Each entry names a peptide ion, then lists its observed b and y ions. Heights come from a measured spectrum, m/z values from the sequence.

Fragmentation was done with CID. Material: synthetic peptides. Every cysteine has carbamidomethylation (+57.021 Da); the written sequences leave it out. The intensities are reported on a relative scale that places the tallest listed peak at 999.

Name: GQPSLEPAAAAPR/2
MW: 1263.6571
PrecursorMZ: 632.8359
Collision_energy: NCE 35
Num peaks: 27
186.09 7 b2
272.17 12 y2
283.14 1 b3
327.19 1 y7^2
343.21 20 y3
370.17 4 b4
391.71 1 y8^2
414.25 11 y4
448.25 6 y9^2
483.26 33 b5
485.28 5 y5
491.77 1 y10^2
540.30 999 y11^2
556.32 1 y6
604.33 2 y12^2
612.30 89 b6
653.37 124 y7
709.35 1 b7
780.39 3 b8
782.42 72 y8
851.43 10 b9
895.50 19 y9
922.46 19 b10
982.53 5 y10
993.50 17 b11
1079.58 100 y11
1090.55 1 b12

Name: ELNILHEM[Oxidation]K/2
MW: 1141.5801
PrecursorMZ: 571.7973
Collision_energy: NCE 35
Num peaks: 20
243.13 78 b2
294.15 314 y2
337.17 1 y5^2
357.18 197 b3
393.71 16 y6^2
423.19 161 y3
425.23 65 b7^2
450.73 492 y7^2
470.26 224 b4
498.74 29 b8^2
507.28 315 y8^2
560.25 702 y4
583.34 41 b5
673.33 999 y5
720.40 219 b6
786.42 210 y6
849.45 292 b7
900.46 361 y7
996.48 118 b8
1013.54 1 y8

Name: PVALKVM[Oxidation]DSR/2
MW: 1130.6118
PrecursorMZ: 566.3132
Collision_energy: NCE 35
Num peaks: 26
175.12 43 y1
197.13 73 b2
255.18 7 b5^2
262.15 999 y2
268.17 202 b3
312.14 10 y5^2
376.19 29 y6^2
377.18 24 y3
378.23 7 b7^2
381.25 134 b4
432.73 23 y7^2
435.74 4 b8^2
468.25 337 y8^2
479.26 5 b9^2
509.34 85 b5
517.79 68 y9^2
524.21 107 y4
608.41 57 b6
623.28 348 y5
751.38 270 y6
755.45 17 b7
864.46 126 y7
870.48 881 b8
935.50 211 y8
957.51 18 b9
1034.57 12 y9

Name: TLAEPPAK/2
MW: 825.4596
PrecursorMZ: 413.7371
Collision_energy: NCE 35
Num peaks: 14
147.11 2 y1
215.14 342 b2
218.15 3 y2
271.15 1 y5^2
286.18 45 b3
306.67 5 y6^2
315.20 8 y3
363.21 14 y7^2
512.27 1 b5
541.30 66 y5
609.32 1 b6
612.34 999 y6
680.36 4 b7
725.42 4 y7

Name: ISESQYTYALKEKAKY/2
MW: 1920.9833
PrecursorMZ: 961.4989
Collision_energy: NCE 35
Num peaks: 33
310.18 52 y2
381.21 43 y3
417.20 16 b4
509.31 53 y4
545.26 21 b5
557.32 8 y9^2
638.35 45 y5
689.37 9 y11^2
707.35 19 b12^2
708.32 40 b6
753.40 22 y12^2
766.45 134 y6
771.40 38 b13^2
796.92 97 y13^2
806.91 288 b14^2
809.37 41 b7
861.44 317 y14^2
870.96 999 b15^2
879.53 286 y7
904.96 133 y15^2
950.57 76 y8
972.43 29 b8
1043.47 49 b9
1113.63 138 y9
1156.55 87 b10
1214.68 124 y10
1284.65 19 b11
1377.74 104 y11
1413.69 89 b12
1505.80 16 y12
1541.78 131 b13
1592.83 10 y13
1612.82 78 b14

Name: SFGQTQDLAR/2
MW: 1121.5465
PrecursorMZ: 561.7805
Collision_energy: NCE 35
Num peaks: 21
175.12 51 y1
235.11 263 b2
246.16 114 y2
292.13 60 b3
352.19 7 y6^2
359.24 97 y3
416.22 35 y7^2
420.19 171 b4
444.73 171 y8^2
474.27 205 y4
518.26 86 y9^2
521.24 100 b5
602.33 258 y5
649.29 54 b6
703.37 631 y6
764.32 65 b7
831.43 90 y7
877.41 63 b8
888.45 999 y8
948.44 52 b9
1035.52 1 y9

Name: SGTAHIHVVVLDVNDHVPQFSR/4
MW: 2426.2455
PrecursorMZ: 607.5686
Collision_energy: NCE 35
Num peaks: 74
175.12 1 y1
205.11 3 y3^2
227.61 7 b5^2
235.45 6 b7^3
246.11 22 b3
262.15 7 y2
268.48 5 b8^3
269.14 5 y4^2
284.15 14 b6^2
317.67 38 y5^2
329.17 32 y8^3
334.52 12 b10^3
352.68 73 b7^2
367.18 26 y9^3
367.20 26 y6^2
372.22 17 b11^3
400.20 9 y10^3
402.21 291 b8^2
409.22 45 y3
410.56 12 b12^3
435.73 35 y7^2
438.55 61 y11^3
443.58 11 b13^3
451.75 310 b9^2
454.20 40 b5
476.24 40 y12^3
481.60 13 b14^3
493.25 42 y8^2
501.28 255 b10^2
509.26 33 y13^3
537.28 42 y4
550.27 114 y9^2
557.82 107 b11^2
565.63 353 b16^3
567.29 169 b6
575.31 68 y15^3
598.65 999 b17^3
599.80 245 y10^2
615.34 58 b12^2
621.00 39 y16^3
634.33 619 y5
657.32 289 y11^2
658.69 92 y17^3
664.87 24 b13^2
673.69 13 b19^3
704.35 274 b7
704.38 274 y18^3
713.86 427 y12^2
728.06 234 y19^3
733.40 110 y6
761.74 86 y20^3
763.39 776 y13^2
779.40 116 b15^2
780.75 60 y21^3
803.42 107 b8
812.93 395 y14^2
847.93 67 b16^2
862.46 104 y15^2
870.46 20 y7
897.47 18 b17^2
902.48 49 b9
930.99 28 y16^2
985.48 20 y8
987.53 14 y17^2
1001.55 40 b10
1010.02 6 b19^2
1056.06 6 y18^2
1083.56 1 b20^2
1091.58 3 y19^2
1099.53 8 y9
1114.64 10 b11
1198.60 3 y10
1229.66 2 b12
1557.80 2 b15

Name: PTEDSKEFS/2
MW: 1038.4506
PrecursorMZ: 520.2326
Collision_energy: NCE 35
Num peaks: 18
199.11 220 b2
253.12 146 y2
328.15 67 b3
329.66 20 b6^2
382.16 20 y3
394.18 80 b7^2
443.18 326 b4
467.71 999 b8^2
471.71 28 y8^2
510.26 68 y4
530.21 74 b5
597.29 330 y5
658.30 147 b6
712.31 260 y6
787.35 195 b7
841.36 700 y7
934.42 126 b8
942.41 339 y8

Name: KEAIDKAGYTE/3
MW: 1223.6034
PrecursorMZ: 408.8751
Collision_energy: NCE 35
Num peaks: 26
148.06 999 y1
165.09 1 b3^2
221.64 10 b4^2
249.11 166 y2
258.14 33 b2
279.15 36 b5^2
329.18 56 b3
334.67 67 y6^2
343.20 59 b6^2
378.72 70 b7^2
407.23 2 b8^2
412.17 3 y3
442.27 200 b4
448.72 5 y8^2
469.19 32 y4
484.24 253 y9^2
488.76 461 b9^2
548.76 65 y10^2
557.29 165 b5
668.33 21 y6
685.39 13 b6
756.43 5 b7
783.35 19 y7
813.45 2 b8
896.44 2 y8
976.51 1 b9

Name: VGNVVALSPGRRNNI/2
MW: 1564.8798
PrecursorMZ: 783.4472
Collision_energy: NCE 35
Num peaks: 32
246.14 5 y2
271.14 576 b3
360.19 3 y3
370.21 679 b4
413.74 31 y7^2
457.25 113 y8^2
469.28 295 b5
513.79 193 y9^2
516.29 401 y4
540.31 340 b6
549.31 206 y10^2
598.85 250 y11^2
603.86 999 b12^2
648.38 340 y12^2
653.40 346 b7
660.88 892 b13^2
672.39 144 y5
705.40 400 y13^2
729.41 200 y6
733.91 197 y14^2
740.43 338 b8
826.46 531 y7
837.48 80 b9
894.50 18 b10
913.50 479 y8
1026.58 207 y9
1050.61 457 b11
1097.62 317 y10
1196.69 176 y11
1206.71 34 b12
1409.80 4 y13
1434.79 3 b14

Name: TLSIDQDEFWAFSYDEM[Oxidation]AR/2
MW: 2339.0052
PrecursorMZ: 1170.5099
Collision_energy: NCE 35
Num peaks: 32
393.19 23 y3
415.26 4 b4
522.23 74 y4
530.28 25 b5
553.23 12 y9^2
637.26 169 y5
646.27 9 y10^2
658.34 26 b6
773.37 45 b7
784.33 5 y12^2
800.32 261 y6
887.36 999 y7
902.41 48 b8
963.39 38 y15^2
1019.93 51 y16^2
1034.42 849 y8
1049.48 69 b9
1063.44 263 y17^2
1105.46 962 y9
1235.56 127 b10
1291.54 619 y10
1306.59 116 b11
1438.61 281 y11
1453.66 143 b12
1540.70 28 b13
1567.65 93 y12
1682.68 120 y13
1703.76 14 b14
1810.74 53 y14
1818.79 42 b15
1925.76 109 y15
1947.83 15 b16

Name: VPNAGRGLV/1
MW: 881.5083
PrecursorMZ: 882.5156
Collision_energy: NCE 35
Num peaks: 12
288.19 1 y3
311.17 17 b3
382.21 79 b4
439.23 41 b5
444.29 20 y4
501.31 39 y5
572.35 105 y6
595.33 367 b6
652.35 101 b7
686.39 154 y7
765.44 199 b8
783.45 999 y8